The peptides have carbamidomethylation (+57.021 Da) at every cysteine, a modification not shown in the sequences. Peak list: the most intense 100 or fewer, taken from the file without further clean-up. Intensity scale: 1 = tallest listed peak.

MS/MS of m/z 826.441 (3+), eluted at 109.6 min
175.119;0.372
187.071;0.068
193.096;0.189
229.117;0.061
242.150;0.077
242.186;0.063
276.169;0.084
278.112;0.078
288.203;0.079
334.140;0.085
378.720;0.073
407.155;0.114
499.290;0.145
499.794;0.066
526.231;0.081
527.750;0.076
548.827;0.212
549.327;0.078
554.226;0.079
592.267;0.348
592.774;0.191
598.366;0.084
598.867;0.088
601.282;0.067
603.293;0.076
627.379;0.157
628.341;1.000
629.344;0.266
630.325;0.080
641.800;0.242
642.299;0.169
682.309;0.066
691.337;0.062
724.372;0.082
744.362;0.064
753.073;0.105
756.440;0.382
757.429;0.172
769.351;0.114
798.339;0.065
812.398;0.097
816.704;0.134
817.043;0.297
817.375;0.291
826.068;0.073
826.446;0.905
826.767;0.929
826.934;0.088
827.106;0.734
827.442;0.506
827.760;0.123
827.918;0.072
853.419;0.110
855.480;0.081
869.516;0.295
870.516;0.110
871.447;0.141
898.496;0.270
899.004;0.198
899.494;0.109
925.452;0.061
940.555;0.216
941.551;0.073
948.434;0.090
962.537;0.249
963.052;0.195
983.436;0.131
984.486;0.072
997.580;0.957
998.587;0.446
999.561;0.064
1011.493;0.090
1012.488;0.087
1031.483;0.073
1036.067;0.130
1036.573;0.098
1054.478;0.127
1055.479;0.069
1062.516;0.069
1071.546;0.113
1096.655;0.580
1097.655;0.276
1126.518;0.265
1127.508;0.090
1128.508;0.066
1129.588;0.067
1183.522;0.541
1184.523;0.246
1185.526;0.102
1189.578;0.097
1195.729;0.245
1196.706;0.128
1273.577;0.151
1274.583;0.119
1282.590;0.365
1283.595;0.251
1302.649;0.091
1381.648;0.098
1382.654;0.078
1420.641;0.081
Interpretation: GYGEFKSDVAEVVVGALKPIQDR
Assignment confidence: secure, 99%
Modifications: none
Chemical formula: C111H177N29O35
Intensity explained: 60%
Bonds covered: 17 of 22
Source protein: Tryptophan--tRNA ligase (trpS, A0ABN3Z9P5)
Order taken from the database: G1-Y2, D8-V9, P19-D22
Interpreted peaks: y1 175.119, int(GE) 187.071, a2 193.096, int(EV) 229.117, int(IQ) 242.150, int(LK) 242.186, int(FK) 276.169, b3 278.112, int(GEF) 334.140, y6²⁺ 378.720, b4 407.155, y9²⁺ 499.290, y9²⁺ 13C 499.794, a5 526.231, b10²⁺ 527.750, y10²⁺ 548.827, y10²⁺ 13C 549.327, b5 554.226, b11²⁺ 592.267, b11²⁺ 13C 592.774, y11²⁺ 598.366, y11²⁺ 13C 598.867, y5 628.341, y5 13C 629.344, b12²⁺ 641.800, b12²⁺ 13C 642.299, b6 682.309, b13²⁺ 691.337, y21³⁺ 753.073, y6 756.440, b7 769.351, y7 869.516, y7 13C 870.516, y17²⁺ 898.496, y17²⁺ 13C 899.004, y8 940.555, y8 13C 941.551, y18²⁺ 962.537, b9 983.436, y9 997.580, y9 13C 998.587, y19²⁺ 1036.067, y19²⁺ 13C 1036.573, b10 1054.478, b10 13C 1055.479, y10 1096.655, y10 13C 1097.655, b11 1183.522, b11 13C 1184.523, b11 13C2 1185.526, y11 1195.729, b12 1282.590, b12 13C 1283.595, b13 1381.648, b13 13C 1382.654

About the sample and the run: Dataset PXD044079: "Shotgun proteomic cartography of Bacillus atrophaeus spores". Source species: Bacillus atrophaeus ATCC 9372. Conditions of this sample: strain: ATCC 9372; material: spores; extract: SDS-PAGE single band, trypsin digest. The digest was prepared with trypsin. Mass spectrometer used: Q Exactive HF.